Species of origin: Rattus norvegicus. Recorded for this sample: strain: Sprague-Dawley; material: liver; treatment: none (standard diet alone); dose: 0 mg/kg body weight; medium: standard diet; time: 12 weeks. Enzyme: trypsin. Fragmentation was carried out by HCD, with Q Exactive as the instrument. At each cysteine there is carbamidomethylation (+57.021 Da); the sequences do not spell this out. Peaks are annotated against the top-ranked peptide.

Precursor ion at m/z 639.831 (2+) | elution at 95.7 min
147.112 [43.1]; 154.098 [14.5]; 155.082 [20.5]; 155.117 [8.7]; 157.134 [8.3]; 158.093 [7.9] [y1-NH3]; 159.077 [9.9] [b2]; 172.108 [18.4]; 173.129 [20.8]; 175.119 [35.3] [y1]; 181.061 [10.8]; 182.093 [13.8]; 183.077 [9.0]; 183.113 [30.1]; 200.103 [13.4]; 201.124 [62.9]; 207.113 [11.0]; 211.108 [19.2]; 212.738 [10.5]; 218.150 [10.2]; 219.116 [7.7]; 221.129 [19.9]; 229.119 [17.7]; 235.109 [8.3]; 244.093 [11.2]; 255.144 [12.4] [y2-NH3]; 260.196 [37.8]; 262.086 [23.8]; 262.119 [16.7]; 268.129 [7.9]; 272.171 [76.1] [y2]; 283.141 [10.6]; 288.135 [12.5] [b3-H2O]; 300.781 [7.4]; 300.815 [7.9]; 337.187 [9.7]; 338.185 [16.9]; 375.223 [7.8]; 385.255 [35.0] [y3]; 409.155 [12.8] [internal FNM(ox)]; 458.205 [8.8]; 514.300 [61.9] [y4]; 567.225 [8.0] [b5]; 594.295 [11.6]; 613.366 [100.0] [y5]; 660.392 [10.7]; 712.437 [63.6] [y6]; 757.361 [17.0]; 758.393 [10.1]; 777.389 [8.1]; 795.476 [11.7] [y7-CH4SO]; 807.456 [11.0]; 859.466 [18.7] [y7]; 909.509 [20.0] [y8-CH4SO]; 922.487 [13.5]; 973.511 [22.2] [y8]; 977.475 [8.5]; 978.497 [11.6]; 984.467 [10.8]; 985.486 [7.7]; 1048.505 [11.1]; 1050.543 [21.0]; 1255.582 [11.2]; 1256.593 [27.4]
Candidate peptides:
  ASFNM(ox)VVEIPR (confidence 99%)
Mods: oxidation on M5
Source protein: inorganic diphosphatase (Ppa2, D4A830)
Residues: 85-95
Species: Rattus norvegicus
Measured neutral mass: 1277.647 Da
Order not fixed by the main ion series: A1-S2